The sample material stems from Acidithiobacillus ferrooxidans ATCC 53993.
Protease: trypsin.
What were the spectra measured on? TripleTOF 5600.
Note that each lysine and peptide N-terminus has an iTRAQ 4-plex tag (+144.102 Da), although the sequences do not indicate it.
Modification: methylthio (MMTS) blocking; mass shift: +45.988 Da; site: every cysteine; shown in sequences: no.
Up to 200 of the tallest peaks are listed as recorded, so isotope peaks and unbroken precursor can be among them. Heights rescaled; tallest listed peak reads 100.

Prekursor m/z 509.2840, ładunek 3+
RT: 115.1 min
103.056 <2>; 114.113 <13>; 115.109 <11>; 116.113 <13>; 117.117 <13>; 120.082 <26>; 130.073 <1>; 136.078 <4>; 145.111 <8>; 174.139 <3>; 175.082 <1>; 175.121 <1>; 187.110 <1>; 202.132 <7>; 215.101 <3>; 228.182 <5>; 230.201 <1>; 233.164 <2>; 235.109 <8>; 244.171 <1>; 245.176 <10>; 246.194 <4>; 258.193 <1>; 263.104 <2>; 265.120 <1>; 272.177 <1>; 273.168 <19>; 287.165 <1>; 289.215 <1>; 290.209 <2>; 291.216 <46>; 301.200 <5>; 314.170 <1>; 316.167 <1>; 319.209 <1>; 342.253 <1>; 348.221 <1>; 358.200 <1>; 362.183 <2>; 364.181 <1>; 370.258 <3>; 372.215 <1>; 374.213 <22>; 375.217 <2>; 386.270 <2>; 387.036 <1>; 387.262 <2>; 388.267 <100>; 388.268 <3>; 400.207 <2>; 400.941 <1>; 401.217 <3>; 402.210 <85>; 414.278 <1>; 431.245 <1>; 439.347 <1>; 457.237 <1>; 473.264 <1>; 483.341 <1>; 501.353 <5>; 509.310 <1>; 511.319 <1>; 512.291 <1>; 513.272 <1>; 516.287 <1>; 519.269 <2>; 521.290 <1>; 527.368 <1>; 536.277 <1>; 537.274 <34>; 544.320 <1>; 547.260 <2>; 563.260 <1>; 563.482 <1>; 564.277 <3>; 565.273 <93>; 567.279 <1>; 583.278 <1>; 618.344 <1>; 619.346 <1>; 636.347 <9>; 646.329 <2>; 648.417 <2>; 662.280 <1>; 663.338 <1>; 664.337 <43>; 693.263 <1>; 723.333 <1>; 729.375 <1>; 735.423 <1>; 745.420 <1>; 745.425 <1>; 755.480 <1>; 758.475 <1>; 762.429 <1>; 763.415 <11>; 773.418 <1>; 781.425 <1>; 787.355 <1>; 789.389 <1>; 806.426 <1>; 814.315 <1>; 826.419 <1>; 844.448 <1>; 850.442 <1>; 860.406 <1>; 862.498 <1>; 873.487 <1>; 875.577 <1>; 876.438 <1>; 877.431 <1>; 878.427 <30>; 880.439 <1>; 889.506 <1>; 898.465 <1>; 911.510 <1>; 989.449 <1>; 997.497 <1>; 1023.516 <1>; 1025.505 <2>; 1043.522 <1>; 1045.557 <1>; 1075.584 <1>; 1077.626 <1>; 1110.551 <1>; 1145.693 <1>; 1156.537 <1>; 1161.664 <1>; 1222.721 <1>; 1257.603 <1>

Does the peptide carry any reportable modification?
No, there is none to report.

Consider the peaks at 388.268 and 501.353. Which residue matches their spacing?
It works out to 113.085, which fits leucine or isoleucine (L/I) (residue mass 113.084).

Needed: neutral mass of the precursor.
Applying (m/z − 1.00728) × 3 yields 1524.830 Da.

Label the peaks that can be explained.
y1 291.216 | y2 388.268 | y3 501.353 | y4 648.417 | y6 862.498 | b1 202.132 | b2 273.168 | b3 402.210 | b4 565.273 | b5 664.337 | b6 763.415 | b7 878.427 | b8 1025.505 | y2-H2O 370.258 | y3-H2O 483.341 | y5-H2O 745.425 | y9-H2O(2+) 618.344 | b4-H2O 547.260 | b5-H2O 646.329 | a1 174.139 | a2 245.176 | a3 374.213 | a5 636.347 | a7 850.442 | int VD 215.101 | int DF-CO 235.109 | int DF 263.104 | int VVD 314.170 | immonium F 120.082 | immonium Y 136.078 | whole tag 145.111 | reporter ion 114.113 | reporter ion 115.109 | reporter ion 116.113 | reporter ion 117.117 | a3 iso1 375.217

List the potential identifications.
GAEYVVDFLPK (99%)

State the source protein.
Transcriptional regulator (DN052_14630, A0A2W1K0G2), residues 48 to 58; it is shared, with other genes numbering 4.

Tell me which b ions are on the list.
b1, b2, b3, b4, b5, b6, b7 and b8.

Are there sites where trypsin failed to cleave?
Zero.

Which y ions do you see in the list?
y1, y2, y3, y4 and y6.